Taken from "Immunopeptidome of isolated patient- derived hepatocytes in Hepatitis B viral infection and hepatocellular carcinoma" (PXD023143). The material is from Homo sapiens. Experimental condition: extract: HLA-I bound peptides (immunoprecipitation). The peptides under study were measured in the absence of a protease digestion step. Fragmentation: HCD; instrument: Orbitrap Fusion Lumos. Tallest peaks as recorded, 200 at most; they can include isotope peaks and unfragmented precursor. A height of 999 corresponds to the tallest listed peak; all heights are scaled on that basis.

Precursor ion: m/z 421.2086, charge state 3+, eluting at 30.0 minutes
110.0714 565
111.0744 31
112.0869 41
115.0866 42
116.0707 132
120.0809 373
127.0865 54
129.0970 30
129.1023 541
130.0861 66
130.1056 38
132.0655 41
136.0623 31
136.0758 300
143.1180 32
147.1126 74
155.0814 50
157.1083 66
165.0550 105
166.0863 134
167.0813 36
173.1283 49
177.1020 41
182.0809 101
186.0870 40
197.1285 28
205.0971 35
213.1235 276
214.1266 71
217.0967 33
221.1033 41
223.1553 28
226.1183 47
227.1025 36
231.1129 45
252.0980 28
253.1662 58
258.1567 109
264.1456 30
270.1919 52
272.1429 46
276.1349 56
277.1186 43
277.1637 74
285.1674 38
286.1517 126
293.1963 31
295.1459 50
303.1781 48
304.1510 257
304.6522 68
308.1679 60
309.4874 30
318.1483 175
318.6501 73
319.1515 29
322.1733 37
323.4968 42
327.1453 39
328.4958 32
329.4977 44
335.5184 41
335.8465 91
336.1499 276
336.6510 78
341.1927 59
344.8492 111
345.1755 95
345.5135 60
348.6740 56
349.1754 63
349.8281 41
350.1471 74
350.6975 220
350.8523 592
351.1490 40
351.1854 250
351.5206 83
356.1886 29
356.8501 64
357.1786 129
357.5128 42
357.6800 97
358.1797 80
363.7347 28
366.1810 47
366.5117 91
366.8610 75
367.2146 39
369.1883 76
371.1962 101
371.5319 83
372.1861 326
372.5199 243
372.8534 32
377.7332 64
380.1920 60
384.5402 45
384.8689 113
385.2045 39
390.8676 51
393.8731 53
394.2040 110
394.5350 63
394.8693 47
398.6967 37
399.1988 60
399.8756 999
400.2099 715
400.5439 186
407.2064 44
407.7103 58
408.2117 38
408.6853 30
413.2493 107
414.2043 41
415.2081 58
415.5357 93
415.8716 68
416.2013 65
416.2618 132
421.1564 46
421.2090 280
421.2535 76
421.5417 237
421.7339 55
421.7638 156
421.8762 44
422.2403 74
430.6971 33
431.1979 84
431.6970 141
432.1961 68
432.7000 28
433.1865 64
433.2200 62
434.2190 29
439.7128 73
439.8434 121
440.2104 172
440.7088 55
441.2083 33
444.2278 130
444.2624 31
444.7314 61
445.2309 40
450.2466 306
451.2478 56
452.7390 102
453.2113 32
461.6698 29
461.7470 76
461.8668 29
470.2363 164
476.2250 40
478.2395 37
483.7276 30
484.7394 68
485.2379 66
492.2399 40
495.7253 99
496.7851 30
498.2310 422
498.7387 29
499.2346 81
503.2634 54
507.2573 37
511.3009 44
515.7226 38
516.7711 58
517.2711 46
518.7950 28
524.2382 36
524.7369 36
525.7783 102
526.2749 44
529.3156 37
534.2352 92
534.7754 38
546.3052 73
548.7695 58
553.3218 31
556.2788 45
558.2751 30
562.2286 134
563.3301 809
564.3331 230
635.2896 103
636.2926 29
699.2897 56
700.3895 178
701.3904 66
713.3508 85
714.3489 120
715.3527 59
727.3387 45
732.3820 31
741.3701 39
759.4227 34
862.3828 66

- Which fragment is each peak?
  166.0863 is y1 | 450.2466 is y3 | 563.3301 is y4 | 700.3895 is y5 | 350.6975 is y5^2 | 286.1517 is b2 | 433.1865 is b3 | 217.0967 is b3^2 | 562.2286 is b4 | 699.2897 is b5 | 350.1471 is b5^2 | 484.7394 is b7^2 | 548.7695 is b8^2 | 276.1349 is y2-18 | 277.1186 is y2-17 | 433.2200 is y3-17 | 546.3052 is y4-17 | 369.1883 is b3-64 | 498.2310 is b4-64 | 635.2896 is b5-64 | 476.2250 is b7-17^2 | 258.1567 is a2 | 534.2352 is a4 | 399.8756 is precursor-64^3 | 415.2081 is precursor-18^3 | 415.5357 is precursor-17^3 | 421.2090 is precursor^3 | 380.1920 is internal EHL | 110.0714 is H immonium | 112.0869 is R-17 immonium | 120.0809 is F immonium | 111.0744 is H immonium iso1 | 400.2099 is precursor-64^3 iso1 | 400.5439 is precursor-64^3 iso2 | 415.8716 is precursor-17^3 iso1 | 421.5417 is precursor^3 iso1 | 421.8762 is precursor^3 iso2 | 434.2190 is y3-17 iso1 | 451.2478 is y3 iso1 | 485.2379 is b7^2 iso1 | 499.2346 is b4-64 iso1 | 564.3331 is y4 iso1 | 636.2926 is b5-64 iso1 | 701.3904 is y5 iso1

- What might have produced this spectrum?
  REM(ox)EHLRQF
How sure: near certain, 99%
Alternatives: none found

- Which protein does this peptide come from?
  LETM1 domain-containing protein 1 (LETMD1, Q6P1Q0), residues 123 to 131.